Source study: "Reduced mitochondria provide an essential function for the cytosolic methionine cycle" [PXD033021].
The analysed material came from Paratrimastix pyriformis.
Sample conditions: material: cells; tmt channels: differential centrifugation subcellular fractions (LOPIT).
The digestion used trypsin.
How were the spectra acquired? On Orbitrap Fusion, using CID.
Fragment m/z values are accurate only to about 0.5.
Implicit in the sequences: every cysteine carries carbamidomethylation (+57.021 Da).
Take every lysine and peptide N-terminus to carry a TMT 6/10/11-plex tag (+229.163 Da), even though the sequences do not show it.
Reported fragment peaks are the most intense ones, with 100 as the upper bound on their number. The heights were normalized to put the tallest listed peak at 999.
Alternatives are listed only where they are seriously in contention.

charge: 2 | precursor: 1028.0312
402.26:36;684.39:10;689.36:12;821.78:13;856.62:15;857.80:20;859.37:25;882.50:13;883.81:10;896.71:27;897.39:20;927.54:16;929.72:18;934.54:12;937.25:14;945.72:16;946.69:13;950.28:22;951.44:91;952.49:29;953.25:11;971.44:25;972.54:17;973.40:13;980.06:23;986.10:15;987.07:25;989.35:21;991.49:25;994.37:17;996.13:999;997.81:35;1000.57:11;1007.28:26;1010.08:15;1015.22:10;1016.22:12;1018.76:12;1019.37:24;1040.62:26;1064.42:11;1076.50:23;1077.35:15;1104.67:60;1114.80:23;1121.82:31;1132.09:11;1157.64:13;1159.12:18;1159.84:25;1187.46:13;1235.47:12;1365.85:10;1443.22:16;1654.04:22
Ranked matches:
1. GDM[+15.9949]GSQLGLPGLAQFYR (prob. 90%)
Calculated monoisotopic mass: 2054.0458 Da | Error: +1.0 ppm | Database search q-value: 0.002 | Order not shown by the fragments: G1-D2, M3-L7, P10-R17
Labelled peaks:
| m/z | ion |
|---|---|
| 402.26 | b2 |
| 951.44 | y8 |
| 952.49 | y8 isotope |
| 991.49 | b8 |
| 1019.37 | precursor-18(2+) |
| 1076.50 | a9 |
| 1121.82 | y10 |
| 1654.04 | y15 |